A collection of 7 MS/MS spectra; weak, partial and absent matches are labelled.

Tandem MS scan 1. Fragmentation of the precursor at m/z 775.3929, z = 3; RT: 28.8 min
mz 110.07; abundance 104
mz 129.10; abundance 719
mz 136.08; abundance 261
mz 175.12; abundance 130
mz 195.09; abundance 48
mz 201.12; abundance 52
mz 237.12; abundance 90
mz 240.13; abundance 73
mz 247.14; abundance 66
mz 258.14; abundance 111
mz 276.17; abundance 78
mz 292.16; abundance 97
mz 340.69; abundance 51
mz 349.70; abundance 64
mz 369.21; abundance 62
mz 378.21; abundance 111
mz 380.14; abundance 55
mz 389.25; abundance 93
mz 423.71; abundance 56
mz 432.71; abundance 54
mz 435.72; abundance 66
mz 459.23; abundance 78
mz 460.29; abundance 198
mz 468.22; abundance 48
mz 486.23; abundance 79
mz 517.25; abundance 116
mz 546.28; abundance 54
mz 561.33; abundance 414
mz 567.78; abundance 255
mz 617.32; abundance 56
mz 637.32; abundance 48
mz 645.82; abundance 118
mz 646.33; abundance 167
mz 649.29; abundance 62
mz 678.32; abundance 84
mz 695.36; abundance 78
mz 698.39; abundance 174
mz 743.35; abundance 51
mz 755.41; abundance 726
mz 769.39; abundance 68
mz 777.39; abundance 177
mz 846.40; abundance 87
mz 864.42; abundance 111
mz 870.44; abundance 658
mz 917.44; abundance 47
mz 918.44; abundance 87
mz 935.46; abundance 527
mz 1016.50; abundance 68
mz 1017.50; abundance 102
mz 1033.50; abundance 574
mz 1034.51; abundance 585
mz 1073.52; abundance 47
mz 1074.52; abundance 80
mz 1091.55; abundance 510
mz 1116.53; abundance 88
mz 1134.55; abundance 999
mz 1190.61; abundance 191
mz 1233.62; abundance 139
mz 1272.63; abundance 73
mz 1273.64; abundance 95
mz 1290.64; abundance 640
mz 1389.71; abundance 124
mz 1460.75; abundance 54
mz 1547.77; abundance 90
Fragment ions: 175.12 = y1 +R; 1034.51 = y8; 1389.71 = y11 +LQN; 695.36 = y11++; 1460.75 = y12 +A; 247.14 = b2 +FV; 864.42 = b7; 432.71 = b7++; 935.46 = b8 +A; 468.22 = b8++; 1290.64 = b11 +LQN; 645.82 = b11++; 1016.50 = y8-H2O; 1017.50 = y8-NH3; 846.40 = b7-H2O; 423.71 = b7-H2O++; 917.44 = b8-H2O; 918.44 = b8-NH3; 459.23 = b8-H2O++; 1272.63 = b11-H2O; 1273.64 = b11-NH3; 637.32 = b11-NH3++; 769.39 = precursor-H2O+++; 646.33 = b11++ 13C
Proposed sequence: FVQDM[Oxidation]VKALQNNAIEEFK[Formyl]R
Confidence: 0.30
Runners-up: other, 0.70

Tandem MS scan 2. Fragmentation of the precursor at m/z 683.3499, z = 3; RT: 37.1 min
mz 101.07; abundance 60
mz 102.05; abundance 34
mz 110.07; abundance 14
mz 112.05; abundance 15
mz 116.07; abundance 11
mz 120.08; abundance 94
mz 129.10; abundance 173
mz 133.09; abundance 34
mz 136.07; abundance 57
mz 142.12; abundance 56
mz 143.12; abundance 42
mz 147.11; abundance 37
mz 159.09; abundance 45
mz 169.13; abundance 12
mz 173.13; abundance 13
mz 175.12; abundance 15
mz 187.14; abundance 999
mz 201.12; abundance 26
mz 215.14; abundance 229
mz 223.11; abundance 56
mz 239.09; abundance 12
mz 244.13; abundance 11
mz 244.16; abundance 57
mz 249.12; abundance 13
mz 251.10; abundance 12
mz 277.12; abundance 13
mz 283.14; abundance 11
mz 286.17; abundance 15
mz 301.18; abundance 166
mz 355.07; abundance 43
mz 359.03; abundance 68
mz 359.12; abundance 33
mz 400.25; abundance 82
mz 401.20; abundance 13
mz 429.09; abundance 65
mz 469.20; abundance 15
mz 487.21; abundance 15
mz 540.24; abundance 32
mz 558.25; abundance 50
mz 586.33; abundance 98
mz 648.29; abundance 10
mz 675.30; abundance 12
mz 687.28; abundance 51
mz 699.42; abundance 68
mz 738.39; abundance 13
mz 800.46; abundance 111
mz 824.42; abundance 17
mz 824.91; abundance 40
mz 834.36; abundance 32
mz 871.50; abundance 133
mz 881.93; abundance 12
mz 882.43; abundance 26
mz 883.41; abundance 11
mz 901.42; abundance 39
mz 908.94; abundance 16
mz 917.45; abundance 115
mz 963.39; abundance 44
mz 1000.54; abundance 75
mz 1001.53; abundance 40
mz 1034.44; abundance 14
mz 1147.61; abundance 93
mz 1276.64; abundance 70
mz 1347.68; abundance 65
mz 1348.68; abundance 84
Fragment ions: 147.11 = y1 +K; 244.16 = y2 +P; 301.18 = y3 +G; 400.25 = y4 +V; 586.33 = y5 +W; 699.42 = y6 +L; 800.46 = y7 +T; 871.50 = y8 +A; 1000.54 = y9 +E; 1147.61 = y10 +F; 1276.64 = y11 +E; 1347.68 = y12 +A; 738.39 = y13++ +K; 824.42 = y15++ +GD; 881.93 = y16++ +N[Deamidated]; 917.45 = y17++ +A; 215.14 = b2 +TI; 286.17 = b3 +A; 401.20 = b4 +N[Deamidated]; 901.42 = b9; 129.10 = y1-H2O; 908.94 = y17-NH3++; 883.41 = b9-H2O; 187.14 = a2; 244.13 = internal DK; 249.12 = internal EF-CO; 277.12 = internal EF; 359.12 = internal AN[Deamidated]GD; 102.05 = imm(E); 120.08 = imm(F); 159.09 = imm(W); 1348.68 = y12 13C
Proposed sequence: TIAN[Deamidated]GDKAEFEATLWVGPK
Confidence: 0.98
Theoretical neutral mass: 2047.0262 Da
Backbone bonds with an ion: 16 of 18
Species: Vibrio cholerae

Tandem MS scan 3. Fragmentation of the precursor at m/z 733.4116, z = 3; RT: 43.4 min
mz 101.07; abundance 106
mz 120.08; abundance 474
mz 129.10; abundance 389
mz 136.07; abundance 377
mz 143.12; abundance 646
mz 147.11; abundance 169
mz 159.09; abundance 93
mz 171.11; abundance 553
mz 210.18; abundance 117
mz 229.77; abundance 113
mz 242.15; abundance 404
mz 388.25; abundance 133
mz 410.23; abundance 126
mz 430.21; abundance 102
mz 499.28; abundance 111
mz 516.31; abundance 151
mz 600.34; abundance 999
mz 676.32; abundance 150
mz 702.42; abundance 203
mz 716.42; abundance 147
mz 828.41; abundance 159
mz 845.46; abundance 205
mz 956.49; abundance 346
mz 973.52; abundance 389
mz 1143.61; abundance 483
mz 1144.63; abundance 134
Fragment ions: 147.11 = y1 +K; 388.25 = y3 +LQ; 516.31 = y4 +Q; 716.42 = y6 +SI; 845.46 = y7 +E; 973.52 = y8 +Q; 171.11 = b2 +AV; 242.15 = b3 +A; 499.28 = b6 +ASV; 828.41 = b9 +EAE; 129.10 = y1-H2O; 956.49 = y8-NH3; 143.12 = a2; 101.07 = imm(Q)
Proposed sequence: AVAASVEAELLGIQESIQLQK picked at isotope +1
Confidence: 0.99
Theoretical neutral mass: 2196.2002 Da
Backbone bonds with an ion: 10 of 20
Species: Vibrio cholerae

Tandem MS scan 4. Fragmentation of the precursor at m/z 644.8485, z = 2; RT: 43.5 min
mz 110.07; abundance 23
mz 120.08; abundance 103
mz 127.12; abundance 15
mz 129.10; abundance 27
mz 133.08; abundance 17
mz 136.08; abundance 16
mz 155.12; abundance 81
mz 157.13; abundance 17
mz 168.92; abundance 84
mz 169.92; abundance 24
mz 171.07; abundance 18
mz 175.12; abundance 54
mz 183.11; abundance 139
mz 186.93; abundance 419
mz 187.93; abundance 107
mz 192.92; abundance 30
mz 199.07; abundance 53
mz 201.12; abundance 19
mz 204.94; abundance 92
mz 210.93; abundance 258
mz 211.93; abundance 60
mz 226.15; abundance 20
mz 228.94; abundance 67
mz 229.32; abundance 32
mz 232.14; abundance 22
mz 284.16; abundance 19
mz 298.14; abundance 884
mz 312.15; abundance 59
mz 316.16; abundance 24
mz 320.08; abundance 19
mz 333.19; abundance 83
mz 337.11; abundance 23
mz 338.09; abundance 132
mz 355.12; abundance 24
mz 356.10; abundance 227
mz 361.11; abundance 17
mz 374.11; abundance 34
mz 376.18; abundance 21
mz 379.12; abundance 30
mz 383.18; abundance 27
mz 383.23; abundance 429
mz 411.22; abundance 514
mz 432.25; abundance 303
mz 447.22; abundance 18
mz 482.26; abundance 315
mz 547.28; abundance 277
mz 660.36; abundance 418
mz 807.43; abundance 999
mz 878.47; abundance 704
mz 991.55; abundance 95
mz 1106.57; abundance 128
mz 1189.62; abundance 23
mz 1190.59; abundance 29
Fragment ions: 175.12 = y1 +R; 232.14 = y2 +G; 333.19 = y3 +T; 432.25 = y4 +V; 547.28 = y5 +D; 660.36 = y6 +L; 807.43 = y7 +F; 878.47 = y8 +A; 991.55 = y9 +L; 1106.57 = y10 +D; 183.11 = b2 +[Delta:H(2)C(2)]-VG; 298.14 = b3 +D; 411.22 = b4 +L; 482.26 = b5 +A; 316.16 = y3-NH3; 155.12 = a2; 383.23 = a4; 201.12 = internal VT; 376.18 = internal FLD; 120.08 = imm(F)
Proposed sequence: [Delta:H(2)C(2)]-VGDLAFLDVTGR
Confidence: 0.80
Runners-up: other, 0.20

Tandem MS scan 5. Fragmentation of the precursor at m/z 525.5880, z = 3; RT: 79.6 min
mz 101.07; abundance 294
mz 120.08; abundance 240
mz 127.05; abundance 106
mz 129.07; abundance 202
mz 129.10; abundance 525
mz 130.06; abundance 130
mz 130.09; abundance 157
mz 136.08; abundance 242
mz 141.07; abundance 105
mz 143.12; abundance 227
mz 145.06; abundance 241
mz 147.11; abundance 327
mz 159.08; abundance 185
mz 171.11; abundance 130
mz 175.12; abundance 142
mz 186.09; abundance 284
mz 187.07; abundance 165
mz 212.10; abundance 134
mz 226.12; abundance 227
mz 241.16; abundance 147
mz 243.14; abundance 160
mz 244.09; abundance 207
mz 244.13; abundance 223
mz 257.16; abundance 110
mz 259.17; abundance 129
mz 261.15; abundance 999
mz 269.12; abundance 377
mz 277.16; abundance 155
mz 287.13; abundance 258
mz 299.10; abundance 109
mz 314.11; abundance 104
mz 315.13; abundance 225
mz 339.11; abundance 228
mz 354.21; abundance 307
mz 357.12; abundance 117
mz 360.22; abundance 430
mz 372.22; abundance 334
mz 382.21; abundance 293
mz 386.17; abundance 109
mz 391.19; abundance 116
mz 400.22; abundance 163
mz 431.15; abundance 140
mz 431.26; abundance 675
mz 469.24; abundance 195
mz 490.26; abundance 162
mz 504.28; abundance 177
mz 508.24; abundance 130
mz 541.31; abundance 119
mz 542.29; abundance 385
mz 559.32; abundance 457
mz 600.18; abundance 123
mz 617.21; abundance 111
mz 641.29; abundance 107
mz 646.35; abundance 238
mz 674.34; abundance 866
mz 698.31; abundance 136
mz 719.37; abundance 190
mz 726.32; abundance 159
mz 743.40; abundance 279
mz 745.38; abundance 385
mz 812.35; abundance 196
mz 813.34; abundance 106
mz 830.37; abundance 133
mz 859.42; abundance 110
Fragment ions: 147.11 = y1 +K; 261.15 = y2 +N; 360.22 = y3 +V; 431.26 = y4 +A; 559.32 = y5 +Q; 674.34 = y6 +D; 745.38 = y7 +A; 859.42 = y8 +N; 129.07 = b2 +AG; 287.13 = b4 +TG; 400.22 = b5 +I; 830.37 = b10; 129.10 = y1-H2O; 130.09 = y1-NH3; 244.13 = y2-NH3; 542.29 = y5-NH3; 212.10 = b3-H2O; 269.12 = b4-H2O; 382.21 = b5-H2O; 469.24 = b6-H2O; 641.29 = b8-H2O; 698.31 = b9-H2O; 812.35 = b10-H2O; 813.34 = b10-NH3; 101.07 = a2; 372.22 = a5; 127.05 = internal SG-H2O; 141.07 = internal GT-H2O; 143.12 = internal GI-CO; 145.06 = internal SG; 159.08 = internal GT; 171.11 = internal GI; 186.09 = internal NA; 187.07 = internal AD; 244.09 = internal DQ; 315.13 = internal ADQ; 386.17 = internal ADQA
Proposed sequence: AGTGISGN[Deamidated]GNADQAVNK
Confidence: 0.75
Runners-up: AGTGISGNGNADQAVNK picked at isotope +1, 0.15
Species: Vibrio cholerae

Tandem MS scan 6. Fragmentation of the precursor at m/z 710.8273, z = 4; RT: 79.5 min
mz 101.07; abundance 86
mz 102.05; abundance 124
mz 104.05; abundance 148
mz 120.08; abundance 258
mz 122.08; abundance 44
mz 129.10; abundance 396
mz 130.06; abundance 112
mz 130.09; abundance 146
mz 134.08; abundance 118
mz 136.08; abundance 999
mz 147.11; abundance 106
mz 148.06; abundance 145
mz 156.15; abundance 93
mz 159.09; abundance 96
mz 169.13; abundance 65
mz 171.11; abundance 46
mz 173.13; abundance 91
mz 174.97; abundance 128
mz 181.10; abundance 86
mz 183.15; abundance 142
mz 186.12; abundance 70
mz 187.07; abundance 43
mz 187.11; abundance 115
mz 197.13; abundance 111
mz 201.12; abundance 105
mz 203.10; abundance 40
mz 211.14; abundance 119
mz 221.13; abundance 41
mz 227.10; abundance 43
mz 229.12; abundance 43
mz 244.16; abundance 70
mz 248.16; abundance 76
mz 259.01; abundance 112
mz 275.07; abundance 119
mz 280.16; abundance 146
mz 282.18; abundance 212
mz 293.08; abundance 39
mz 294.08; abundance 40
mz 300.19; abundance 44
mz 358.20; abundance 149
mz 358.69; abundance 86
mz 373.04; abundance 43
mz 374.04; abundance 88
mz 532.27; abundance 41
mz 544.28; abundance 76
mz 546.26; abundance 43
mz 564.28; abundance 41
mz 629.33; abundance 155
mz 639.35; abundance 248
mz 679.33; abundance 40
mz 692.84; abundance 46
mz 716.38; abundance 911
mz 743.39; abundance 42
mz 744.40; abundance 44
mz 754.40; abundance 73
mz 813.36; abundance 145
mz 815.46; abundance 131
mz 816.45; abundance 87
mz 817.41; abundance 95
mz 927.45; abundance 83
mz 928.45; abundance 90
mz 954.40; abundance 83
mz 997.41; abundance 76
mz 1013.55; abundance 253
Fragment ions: 147.11 = y1 +K; 248.16 = y2 +T; 716.38 = y6; 358.69 = y6++; 1013.55 = y9 +PTV; 187.11 = b2 +VS; 300.19 = b3 +I; 954.40 = b9; 129.10 = y1-H2O; 130.09 = y1-NH3; 282.18 = b3-H2O; 532.27 = b5-H2O; 169.13 = internal VP-CO; 173.13 = internal SI-CO; 197.13 = internal VP; 201.12 = internal SI; 227.10 = internal PE; 102.05 = imm(E); 104.05 = imm(M); 136.08 = imm(Y)
Proposed sequence: VSIYSSSDDYTGMAM[Oxidation]SNPTVPEELTK picked at isotope +2
Confidence: 0.50
Runners-up: VSIYSSSDDYTGM[Oxidation]AMSNPTVPEELTK picked at isotope +2, 0.40
Species: Vibrio cholerae

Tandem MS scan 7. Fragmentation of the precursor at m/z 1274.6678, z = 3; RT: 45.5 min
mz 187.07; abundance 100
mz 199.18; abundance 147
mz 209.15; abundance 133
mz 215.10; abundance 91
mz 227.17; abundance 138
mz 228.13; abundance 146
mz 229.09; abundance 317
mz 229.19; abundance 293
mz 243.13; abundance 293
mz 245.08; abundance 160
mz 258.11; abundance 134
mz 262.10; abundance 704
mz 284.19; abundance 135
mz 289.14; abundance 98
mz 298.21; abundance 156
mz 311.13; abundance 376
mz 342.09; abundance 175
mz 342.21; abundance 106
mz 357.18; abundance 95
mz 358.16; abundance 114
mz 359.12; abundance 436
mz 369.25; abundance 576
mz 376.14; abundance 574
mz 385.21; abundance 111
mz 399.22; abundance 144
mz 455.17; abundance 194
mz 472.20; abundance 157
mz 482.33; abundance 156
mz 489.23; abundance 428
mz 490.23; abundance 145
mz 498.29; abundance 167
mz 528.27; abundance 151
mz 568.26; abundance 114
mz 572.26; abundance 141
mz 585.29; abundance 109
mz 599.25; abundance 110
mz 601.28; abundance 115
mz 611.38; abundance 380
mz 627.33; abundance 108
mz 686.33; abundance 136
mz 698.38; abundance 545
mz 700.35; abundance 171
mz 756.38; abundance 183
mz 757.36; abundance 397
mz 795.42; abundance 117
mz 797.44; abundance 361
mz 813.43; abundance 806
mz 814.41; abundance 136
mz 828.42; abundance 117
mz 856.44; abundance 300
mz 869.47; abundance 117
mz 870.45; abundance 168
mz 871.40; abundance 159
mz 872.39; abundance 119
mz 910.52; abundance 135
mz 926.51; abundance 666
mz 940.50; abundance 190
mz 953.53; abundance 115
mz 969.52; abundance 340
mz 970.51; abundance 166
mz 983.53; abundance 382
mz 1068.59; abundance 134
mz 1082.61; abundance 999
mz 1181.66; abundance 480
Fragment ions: 262.10 = y2 +NE; 376.14 = y3 +N; 489.23 = y4 +I; 227.17 = b2 +II; 298.21 = b3 +A; 369.25 = b4 +A; 482.33 = b5 +L; 611.38 = b6 +E; 813.43 = b8 +SD; 926.51 = b9 +L; 983.53 = b10 +G; 1082.61 = b11 +V; 1181.66 = b12 +V; 245.08 = y2-NH3; 359.12 = y3-NH3; 472.20 = y4-NH3; 795.42 = b8-H2O; 199.18 = a2; 187.07 = internal DA; 215.10 = internal DV; 228.13 = internal QV; 229.09 = internal NN; 243.13 = internal LE; 258.11 = internal EQ; 357.18 = internal EQV; 358.16 = internal DIE; 385.21 = internal AALE; 399.22 = internal IDAV
Proposed sequence: IIAALESDLGVVLDIEQVLEIEDVEDIIDAVINNE picked at isotope +1
Confidence: 0.90
Theoretical neutral mass: 3819.9769 Da
Backbone bonds with an ion: 13 of 34
Species: Vibrio cholerae

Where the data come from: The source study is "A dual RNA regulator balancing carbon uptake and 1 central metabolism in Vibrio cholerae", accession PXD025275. The analysed material came from Vibrio cholerae O1 biovar El Tor str. N16961. Recorded for this sample: material: cell lysate immunoprecipitate; genotype: wild type with empty vector control; treatment: anti-FLAG pull-down; medium: LB; time: mid-log phase. Peptides were generated by digestion with trypsin. These are HCD spectra acquired on Q Exactive Plus.